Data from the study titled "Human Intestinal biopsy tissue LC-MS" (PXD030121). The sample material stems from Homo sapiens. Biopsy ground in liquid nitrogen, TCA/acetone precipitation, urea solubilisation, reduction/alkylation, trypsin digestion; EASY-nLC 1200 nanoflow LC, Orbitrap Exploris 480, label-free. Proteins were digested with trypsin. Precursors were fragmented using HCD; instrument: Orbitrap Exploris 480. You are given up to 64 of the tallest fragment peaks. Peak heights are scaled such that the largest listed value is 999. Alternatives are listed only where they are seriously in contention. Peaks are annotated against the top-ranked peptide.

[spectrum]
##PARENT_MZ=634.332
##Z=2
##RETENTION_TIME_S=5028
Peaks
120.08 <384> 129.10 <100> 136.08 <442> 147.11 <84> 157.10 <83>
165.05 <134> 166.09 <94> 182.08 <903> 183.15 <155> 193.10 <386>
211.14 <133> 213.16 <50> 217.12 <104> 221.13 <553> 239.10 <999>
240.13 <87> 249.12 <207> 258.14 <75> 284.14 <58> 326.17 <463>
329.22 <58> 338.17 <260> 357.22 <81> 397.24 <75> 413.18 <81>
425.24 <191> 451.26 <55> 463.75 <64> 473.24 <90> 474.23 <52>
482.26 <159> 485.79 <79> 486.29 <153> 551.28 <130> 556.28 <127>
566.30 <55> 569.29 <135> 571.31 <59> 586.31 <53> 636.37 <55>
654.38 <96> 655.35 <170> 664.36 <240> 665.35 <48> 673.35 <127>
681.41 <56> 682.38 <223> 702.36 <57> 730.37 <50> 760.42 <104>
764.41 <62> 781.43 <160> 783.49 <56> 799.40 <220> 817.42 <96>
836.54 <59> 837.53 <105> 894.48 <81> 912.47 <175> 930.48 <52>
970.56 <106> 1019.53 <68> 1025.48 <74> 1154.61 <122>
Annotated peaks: y1 +Y (182.08) | y2 +G (239.10) | y3 +V (338.17) | y4 +I (451.26) | y10 (1019.53) | b2 +TF (249.12) | b6 (673.35) | b7 +G (730.37) | b8 +S (817.42) | b9 +I (930.48) | b5-H2O (556.28) | b6-H2O (655.35) | b8-H2O (799.40) | b9-H2O (912.47) | a2 (221.13) | VG-CO internal (129.10) | VG internal (157.10) | PL-CO internal (183.15) | PL internal (211.14) | IV internal (213.16) | GSI-H2O internal (240.13) | GSI internal (258.14) | PLD internal (326.17) | PLDV internal (425.24) | FPLD internal (473.24) | PLDVG internal (482.26) | PLDVGS internal (569.29) | imm. F (120.08) | imm. Y (136.08)
Likeliest peptide: TFPLDVGSIVGY
Est. probability: 99%
Not ruled out: -
Modifications: none; Cleavages seen: 7 of 11; Protein match: Prolyl endopeptidase (PREP, P48147); Location: 374-385; Neutral mass: 1266.649 Da; Peptide ends: one end was not made by the enzyme; Order taken from the database: T1-F2, P3-V6